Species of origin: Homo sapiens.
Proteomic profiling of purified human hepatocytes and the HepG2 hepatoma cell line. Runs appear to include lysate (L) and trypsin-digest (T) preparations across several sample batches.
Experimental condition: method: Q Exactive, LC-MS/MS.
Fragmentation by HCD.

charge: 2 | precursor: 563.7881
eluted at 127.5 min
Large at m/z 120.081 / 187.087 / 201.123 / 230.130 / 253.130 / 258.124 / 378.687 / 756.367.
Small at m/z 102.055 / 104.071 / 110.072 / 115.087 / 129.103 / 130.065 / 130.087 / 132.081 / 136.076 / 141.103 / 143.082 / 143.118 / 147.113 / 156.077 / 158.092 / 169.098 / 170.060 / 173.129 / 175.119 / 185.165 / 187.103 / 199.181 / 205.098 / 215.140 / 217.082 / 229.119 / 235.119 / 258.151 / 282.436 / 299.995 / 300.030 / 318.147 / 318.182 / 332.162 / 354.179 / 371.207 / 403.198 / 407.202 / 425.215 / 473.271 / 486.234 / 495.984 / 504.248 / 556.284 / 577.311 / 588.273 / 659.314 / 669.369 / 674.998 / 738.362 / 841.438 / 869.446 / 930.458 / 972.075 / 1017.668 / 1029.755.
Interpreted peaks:
y1 +H 156.077
y2 +P 253.130
y3 +T 354.179
y4 +A 425.215
y5 +Y 588.273
y6 +A 659.314
y7 +P 756.367
y7++ 378.687
y8 +L 869.446
b2 +AW 258.124
b3 +L 371.207
y2-H2O 235.119
y4-H2O 407.202
y7-H2O 738.362
a2 230.130
internal-PA-CO 141.103
internal-PA 169.098
internal-PAY 332.162
internal-PAYA 403.198
internal-PAYAT 504.248
immonium H 110.072
immonium Y 136.076
Sequences that fit: {"AWLPAYATPH": 0.99}
Modifications: none | Formula: C55H75N13O13 | Calculated mass: 1125.5607 Da | Precursor mass error: +0.8 ppm | Intensity explained: 64% | Cleavages seen: 8 of 9 | Protein match: Long-chain fatty acid transport protein 5 (SLC27A5, Q9Y2P5) | Organism: Homo sapiens | Order not fixed by the main ion series: A1-W2